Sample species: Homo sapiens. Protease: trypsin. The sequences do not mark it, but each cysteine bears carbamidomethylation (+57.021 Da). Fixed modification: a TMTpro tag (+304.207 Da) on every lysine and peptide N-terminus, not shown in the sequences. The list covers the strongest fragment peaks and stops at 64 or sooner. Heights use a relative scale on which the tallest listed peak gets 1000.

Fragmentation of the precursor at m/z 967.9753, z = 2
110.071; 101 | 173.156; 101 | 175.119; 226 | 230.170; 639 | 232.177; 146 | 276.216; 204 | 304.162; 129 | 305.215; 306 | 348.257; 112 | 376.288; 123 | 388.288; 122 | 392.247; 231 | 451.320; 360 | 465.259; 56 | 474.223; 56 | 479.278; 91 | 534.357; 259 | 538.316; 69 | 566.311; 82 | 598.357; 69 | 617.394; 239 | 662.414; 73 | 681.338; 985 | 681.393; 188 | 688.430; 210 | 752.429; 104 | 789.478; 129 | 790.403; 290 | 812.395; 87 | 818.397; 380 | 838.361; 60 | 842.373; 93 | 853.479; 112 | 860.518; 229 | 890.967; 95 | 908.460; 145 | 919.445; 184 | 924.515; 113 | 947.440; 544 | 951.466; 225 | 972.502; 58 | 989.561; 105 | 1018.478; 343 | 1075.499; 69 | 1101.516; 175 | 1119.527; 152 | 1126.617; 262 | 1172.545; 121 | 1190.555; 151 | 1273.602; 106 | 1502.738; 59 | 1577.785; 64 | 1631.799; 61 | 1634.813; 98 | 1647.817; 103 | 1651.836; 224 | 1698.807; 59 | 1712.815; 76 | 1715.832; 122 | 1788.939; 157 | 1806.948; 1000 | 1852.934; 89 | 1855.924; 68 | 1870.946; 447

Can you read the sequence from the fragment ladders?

The neutral mass of the precursor (m/z 967.9753, 2+) is 1933.936 Da.

The b series goes from the N-terminus, and its starting value is a proton (1.007):
b1 392.247: +391.240 = S with the terminal +304.21
b2 479.278: +87.031 = S
b3 566.311: +87.033 = S
b4 681.338: +115.027 = D
b5 818.397: +137.059 = H
b6 947.440: +129.043 = E
b7 1018.478: +71.038 = A
b8 1119.527: +101.049 = T
b9 1190.555: +71.028 = A
Gap between the last b ion and the whole peptide (MH+, less water): 726.38 = a stretch that the mass alone does not identify

The steps fix SSSDHEATA<gap 726.38>, where a mass stands for residues that they leave open.

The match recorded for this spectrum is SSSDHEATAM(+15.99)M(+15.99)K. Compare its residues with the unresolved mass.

The gap of 726.38 is M(+15.99)M(+15.99)K(+304.21), calculated 726.373.
Peptide mass: 1933.937 Da (calculated).

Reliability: 0.99
Peaks accounted for:
110.071,immonium H
305.215,tag ion
392.247,b1
451.320,y1
474.223,b6²⁺
479.278,b2
534.357,y2-CH4SO
538.316,a3
566.311,b3
598.357,y2
681.338,b4
681.393,y3-CH4SO
752.429,y4-CH4SO
790.403,a5
818.397,b5
853.479,y5-CH4SO
919.445,a6
924.515,y6-CH4SO
947.440,b6
1018.478,b7
1101.516,b8-H2O
1119.527,b8
1172.545,b9-H2O
1190.555,b9
1273.602,b10-CH4SO